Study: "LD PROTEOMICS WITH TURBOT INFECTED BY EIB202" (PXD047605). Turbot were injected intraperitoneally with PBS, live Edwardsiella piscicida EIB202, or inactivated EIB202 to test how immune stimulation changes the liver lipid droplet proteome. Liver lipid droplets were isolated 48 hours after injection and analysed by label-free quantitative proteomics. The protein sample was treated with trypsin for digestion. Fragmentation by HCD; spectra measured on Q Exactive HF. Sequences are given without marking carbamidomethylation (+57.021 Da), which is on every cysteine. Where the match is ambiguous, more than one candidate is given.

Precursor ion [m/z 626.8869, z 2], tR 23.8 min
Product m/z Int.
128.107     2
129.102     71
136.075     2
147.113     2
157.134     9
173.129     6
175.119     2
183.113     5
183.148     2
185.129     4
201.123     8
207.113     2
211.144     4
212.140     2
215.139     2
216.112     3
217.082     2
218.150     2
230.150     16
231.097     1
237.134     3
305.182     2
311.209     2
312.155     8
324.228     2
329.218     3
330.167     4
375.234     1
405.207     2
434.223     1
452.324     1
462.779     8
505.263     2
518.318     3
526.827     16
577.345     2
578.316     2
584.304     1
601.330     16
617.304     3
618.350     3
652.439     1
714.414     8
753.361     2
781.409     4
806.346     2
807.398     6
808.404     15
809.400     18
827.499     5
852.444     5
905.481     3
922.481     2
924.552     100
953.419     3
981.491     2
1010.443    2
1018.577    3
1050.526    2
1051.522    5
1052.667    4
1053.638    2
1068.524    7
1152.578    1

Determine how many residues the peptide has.
Number of residues: 11.

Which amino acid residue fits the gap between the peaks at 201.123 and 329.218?
Gap: 128.095 | Match: lysine (K) | Residue mass: 128.095

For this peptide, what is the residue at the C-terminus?
R (arginine).

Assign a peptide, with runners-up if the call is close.
1) VTKPIIPESIR	0.99

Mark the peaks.
924.552 y(8), 526.827 y(9)++, 601.330 y(5), 230.150 int TK, 201.123 b(2), 312.155 int ESI-H2O, 462.779 y(8)++, 714.414 y(6), 173.129 a(2), 827.499 y(7), 183.113 b(2)-H2O, 330.167 int ESI, 211.144 int PI, 518.318 y(9)-NH3++, 329.218 b(3), 212.140 int TK-H2O, 183.148 int PI-CO, 311.209 b(3)-H2O, 175.119 y(1), 324.228 int PII, 217.082 int ES, 577.345 y(10)++, 652.439 b(6), 375.234 y(3), 452.324 int KPII, 584.304 y(5)-NH3

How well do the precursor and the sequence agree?
m/z (calc) = 626.8848; error = +3.3 ppm.

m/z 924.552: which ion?
m/z 924.552 is identified as y(8), representing the last 8 residues (PIIPESIR), charge 1+.